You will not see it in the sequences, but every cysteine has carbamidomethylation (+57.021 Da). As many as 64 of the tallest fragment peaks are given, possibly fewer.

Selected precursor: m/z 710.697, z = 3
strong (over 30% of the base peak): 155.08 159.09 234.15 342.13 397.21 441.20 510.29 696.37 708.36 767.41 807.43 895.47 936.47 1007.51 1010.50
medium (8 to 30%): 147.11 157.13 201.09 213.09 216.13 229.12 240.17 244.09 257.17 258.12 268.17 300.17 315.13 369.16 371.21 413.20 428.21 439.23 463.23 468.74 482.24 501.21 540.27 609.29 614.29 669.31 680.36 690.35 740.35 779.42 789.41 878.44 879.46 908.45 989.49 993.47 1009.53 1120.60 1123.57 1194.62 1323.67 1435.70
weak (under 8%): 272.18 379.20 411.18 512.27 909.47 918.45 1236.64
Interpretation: GPLPDEVVEALDQAWLYSK - almost certain
Mods: none
Formula: C98H148N22O31
Calculated monoisotopic mass: 2129.0681 Da
Explained intensity: 86%
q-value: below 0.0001
Source protein: NADP-dependent oxidoreductase domain-containing protein (FUG_LOCUS35082, A0A2H3FKB5)
Position in protein: 308-326
Measured neutral mass: 2129.069 Da
Order not shown by the fragments: G1-P2, P4-E6
What each peak is: 147.11 y1 +K | 234.15 y2 +S | 397.21 y3 +Y | 510.29 y4 +L | 696.37 y5 +W | 767.41 y6 +A | 895.47 y7 +Q | 1010.50 y8 +D | 1194.62 y10 +AL | 1323.67 y11 +E | 155.08 b2 +GP | 268.17 b3 +L | 609.29 b6 +PDE | 708.36 b7 +V | 807.43 b8 +V | 936.47 b9 +E | 1007.51 b10 +A | 1120.60 b11 +L | 216.13 y2-H2O | 379.20 y3-H2O | 878.44 y7-NH3 | 439.23 y7-H2O 2+ | 993.47 y8-NH3 | 690.35 b7-H2O | 789.41 b8-H2O | 918.45 b9-H2O | 989.49 b10-H2O | 240.17 a3 | 680.36 a7 | 201.09 int(EA) | 213.09 int(PD) | 229.12 int(EV) | 244.09 int(DQ) | 258.12 int(AW) | 272.18 int(WL-CO) | 300.17 int(WL) | 315.13 int(DQA) | 342.13 int(PDE) | 371.21 int(AWL) | 428.21 int(ALDQ) | 441.20 int(PDEV) | 463.23 int(WLY) | 501.21 int(DQAW) | 540.27 int(PDEVV) | 669.31 int(PDEVVE) | 159.09 immonium W

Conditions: Sample species: Fusarium graminearum. Sample conditions: extract: stress granule-enriched fraction. The protease used was trypsin. Data were collected on Q Exactive.